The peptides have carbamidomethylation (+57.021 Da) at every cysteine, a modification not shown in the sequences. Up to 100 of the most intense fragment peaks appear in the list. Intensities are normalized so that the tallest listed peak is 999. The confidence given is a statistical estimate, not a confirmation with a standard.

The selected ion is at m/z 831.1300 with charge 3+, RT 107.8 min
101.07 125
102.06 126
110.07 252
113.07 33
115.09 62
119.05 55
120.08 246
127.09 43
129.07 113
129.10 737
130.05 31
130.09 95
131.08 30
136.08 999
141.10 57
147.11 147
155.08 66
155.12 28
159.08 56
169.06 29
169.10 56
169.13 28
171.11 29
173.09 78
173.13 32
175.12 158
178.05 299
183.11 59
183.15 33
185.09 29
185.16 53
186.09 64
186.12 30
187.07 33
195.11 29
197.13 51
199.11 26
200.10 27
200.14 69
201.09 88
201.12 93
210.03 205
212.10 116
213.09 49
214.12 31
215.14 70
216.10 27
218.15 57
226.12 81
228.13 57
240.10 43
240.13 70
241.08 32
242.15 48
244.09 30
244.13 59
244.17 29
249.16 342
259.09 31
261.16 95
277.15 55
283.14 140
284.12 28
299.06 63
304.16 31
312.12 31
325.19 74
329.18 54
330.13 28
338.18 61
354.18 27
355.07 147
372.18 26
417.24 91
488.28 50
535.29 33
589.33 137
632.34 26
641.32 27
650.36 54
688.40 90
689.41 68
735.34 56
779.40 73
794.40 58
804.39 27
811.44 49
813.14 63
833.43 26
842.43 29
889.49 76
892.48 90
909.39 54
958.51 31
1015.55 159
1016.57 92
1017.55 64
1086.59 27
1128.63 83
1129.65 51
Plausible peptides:
1. YIKDKYPNLQVIGGNVVTAAQAK as its M+1 isotope (0.90)
Chemical formula: C113H184N30O33; Monoisotopic mass: 2489.3642 Da; Share of listed intensity explained: 45%; Bonds covered: 11 of 22; Source protein: Inosine-5'-monophosphate dehydrogenase 2 (IMPDH2, P12268); Residues: 289-311; Protein's organism: Homo sapiens; Neutral mass: 2490.368 Da (M+1 peak)
Peak assignments: 101.07 immonium Q, 129.10 y1-H2O, 130.09 y1-NH3, 136.08 immonium Y, 147.11 y1, 200.14 y2-H2O, 201.12 y2-NH3, 218.15 y2, 226.12 int. TAA-H2O, 228.13 int. IGG, 244.13 int. TAA, 249.16 a2, 277.15 b2, 325.19 int. PNL, 329.18 y3-NH3, 372.18 int. TAAQ, 417.24 y4, 488.28 y5, 535.29 int. KDKY, 589.33 y6, 632.34 b10++, 688.40 y7, 794.40 b6-NH3, 811.44 b6, 1015.55 y11, 1128.63 y12

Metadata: Species sampled: Homo sapiens. Conditions of this sample: material: peripheral blood mononuclear cells; treatment: inflammatory stimulation; extract: cytoplasmic protein fraction; method: Q Exactive, shotgun LC-MS/MS. Proteins were cut into peptides with trypsin. Peptides were fragmented with HCD.